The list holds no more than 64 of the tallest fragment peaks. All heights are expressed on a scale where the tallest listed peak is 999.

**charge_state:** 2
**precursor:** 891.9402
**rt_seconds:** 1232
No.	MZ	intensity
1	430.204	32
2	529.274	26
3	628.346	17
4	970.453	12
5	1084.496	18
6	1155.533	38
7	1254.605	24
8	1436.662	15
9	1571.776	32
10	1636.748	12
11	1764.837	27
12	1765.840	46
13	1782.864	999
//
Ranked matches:
#1 PNFAVVANGAEHNDLSK [near certain]
Modified residues: none | Formula: C77H119N23O26 | Theoretical neutral mass: 1781.8697 Da | Error: -2.1 ppm | Intensity explained: 94% | Bonds covered: 8 of 16 | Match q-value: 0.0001 | Species: Periconia digitata
Ions assigned:
970.45: y9
1084.50: y10
1155.53: y11
1254.61: y12
1571.78: y15
430.20: b4
529.27: b5
628.35: b6
1436.66: b14
1636.75: b16
1782.86: parent

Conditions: The sample was sourced from Periconia digitata. Sample conditions: strain: Y3 (CNCM I-4278); material: mycelium. Digested with trypsin. Recorded on timsTOF Pro.